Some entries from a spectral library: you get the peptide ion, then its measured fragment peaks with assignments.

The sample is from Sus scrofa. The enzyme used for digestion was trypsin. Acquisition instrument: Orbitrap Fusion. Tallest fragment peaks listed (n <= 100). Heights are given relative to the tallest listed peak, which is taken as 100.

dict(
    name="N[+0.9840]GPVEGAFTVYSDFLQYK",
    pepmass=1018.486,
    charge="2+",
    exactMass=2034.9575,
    mz=[169.1331, 173.4820, 323.1727, 326.1719, 341.1825, 365.2195, 369.1774, 452.2151, 470.2255, 480.2100, 498.2211, 551.3271, 565.3384, 626.2800, 698.3864, 773.3467, 786.4483, 856.3851, 900.4567, 955.4546, 986.5748, 1057.6139, 1063.5127, 1162.5764, 1263.6292, 1410.7010, 1538.7441, 1539.7515, 1667.7966, 1668.7977],
    intensity=[2, 100, 1, 1, 2, 3, 2, 1, 1, 1, 2, 1, 1, 1, 2, 1, 1, 1, 1, 1, 1, 1, 6, 3, 4, 4, 4, 4, 2, 3],
    annotation=["", "", "", "internal PVE", "a4", "", "b4", "", "a5", "b5-H2O", "b5", "y4", "", "b7", "y5", "b8", "", "b9-H2O", "y7", "b10-H2O", "", "", "y8", "y9", "y10", "y11", "y13", "y13 isotope", "y14", "y14 isotope"]
)
Confidence in the match: confident, 98%

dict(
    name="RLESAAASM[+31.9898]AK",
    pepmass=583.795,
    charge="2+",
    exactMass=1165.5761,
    mz=[111.1109, 127.5502, 127.8613, 129.1032, 130.0870, 132.1544, 136.0440, 141.0677, 147.1140, 175.1204, 179.0386, 184.0738, 185.0578, 202.0840, 218.1518, 230.0799, 244.1665, 246.1595, 250.1694, 251.0736, 256.5218, 304.1022, 304.1644, 317.1957, 381.1858, 408.2091, 408.7102, 446.2395, 468.2173, 472.2537, 506.2091, 511.7804, 512.2805, 534.2986, 556.2132, 557.3102, 574.7979, 575.2909, 576.2844, 610.2863, 628.3471, 659.3079, 671.3860, 687.3199, 699.3856, 704.3213, 705.3358, 768.4069, 786.4193, 794.9531, 820.3572, 821.3622, 921.4591, 934.3950, 935.3860, 936.3920, 937.3660, 949.4509, 992.4907, 1020.4861, 1038.4982, 1051.4241, 1060.3977, 1061.4008],
    intensity=[7, 7, 7, 74, 31, 7, 17, 9, 74, 46, 23, 14, 15, 13, 51, 17, 17, 11, 18, 11, 10, 13, 20, 25, 17, 32, 33, 23, 39, 16, 19, 21, 27, 15, 19, 26, 33, 96, 38, 15, 67, 59, 21, 15, 47, 16, 46, 55, 41, 13, 29, 40, 31, 13, 32, 52, 14, 100, 67, 50, 25, 20, 22, 27],
    annotation=["", "", "", "y1-H2O", "y1-NH3", "", "", "", "y1", "", "", "", "", "", "y2", "", "", "", "", "internal SM[+31.9898]", "", "", "", "", "y3", "", "", "", "y4", "", "", "", "", "", "", "b5", "prec-H2O++", "prec-NH3++", "", "", "b6", "", "a7", "", "b7", "", "", "b8-H2O", "b8", "", "", "", "a9", "", "", "", "", "b9", "y10-H2O", "b10", "", "", "", ""]
)
Confidence in the match: probable, 90%

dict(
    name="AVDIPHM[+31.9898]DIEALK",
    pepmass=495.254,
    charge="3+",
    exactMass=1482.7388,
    mz=[127.0515, 129.1036, 130.0876, 136.0769, 142.1242, 143.1193, 147.1143, 157.1352, 159.0930, 159.1147, 166.0629, 171.1143, 173.1300, 173.4981, 175.1206, 183.1149, 185.1303, 187.1094, 187.1460, 197.1306, 199.1825, 201.1255, 207.1263, 215.1055, 215.1407, 217.1354, 223.1096, 229.1208, 235.1213, 245.1315, 260.1997, 268.1678, 286.1434, 301.0995, 316.1693, 317.1933, 331.2379, 333.1959, 361.1390, 378.1599, 398.1539, 413.6814, 414.1780, 416.1288, 448.2235, 460.2807, 474.2261, 476.2445, 484.7508, 499.7397, 513.1821, 519.2223, 521.1924, 529.2123, 534.2728, 534.7700, 535.2576, 543.2745, 547.2172, 573.3636, 575.3571, 592.2364, 598.2753, 599.8181, 606.2945, 626.2662, 633.3774, 634.8625, 657.3253, 658.2569, 675.3210, 688.3967, 693.3273, 694.3425, 704.4174, 727.3072, 729.2953, 741.2914, 755.3101, 775.4526, 788.4032, 798.3503, 806.4115, 808.3383, 814.3884, 826.3474, 842.3779, 851.4242, 876.4999, 877.4543, 887.4711, 911.4294, 912.4440, 939.4309, 941.4247, 957.4556, 983.4218, 988.4849, 1054.4573, 1085.5364],
    intensity=[2, 18, 15, 5, 2, 100, 28, 25, 2, 2, 7, 19, 4, 7, 4, 2, 22, 3, 5, 6, 2, 49, 6, 3, 4, 2, 4, 7, 25, 2, 10, 6, 7, 3, 2, 3, 12, 24, 2, 2, 5, 3, 2, 3, 4, 5, 3, 2, 3, 14, 14, 2, 2, 4, 4, 4, 7, 97, 2, 9, 3, 4, 3, 4, 12, 10, 17, 2, 4, 6, 3, 7, 42, 2, 5, 3, 9, 3, 16, 18, 4, 3, 44, 2, 2, 27, 7, 36, 6, 18, 2, 4, 2, 15, 2, 2, 4, 24, 6, 29],
    annotation=["", "y1-H2O", "y1-NH3", "", "", "a2", "y1", "", "", "", "", "b2", "", "", "", "", "", "", "", "", "", "", "", "", "", "", "", "", "", "", "y2", "", "b3", "", "", "", "y3", "", "", "", "internal PHM[+31.9898]", "", "", "internal HM[+31.9898]D", "", "y4", "", "", "", "", "internal PHM[+31.9898]D", "", "internal M[+31.9898]DIE", "internal HM[+31.9898]DI", "y9-H2O++", "y9-H2O++ isotope", "", "y9++", "", "y5", "", "", "", "y10++", "", "internal PHM[+31.9898]DI", "", "", "y11++", "", "", "y6", "", "", "", "", "", "", "internal PHM[+31.9898]DIE", "", "", "", "", "", "", "", "", "y7", "", "", "", "", "", "", "", "", "", "y8", "", "y9"]
)
Confidence in the match: probable, 90%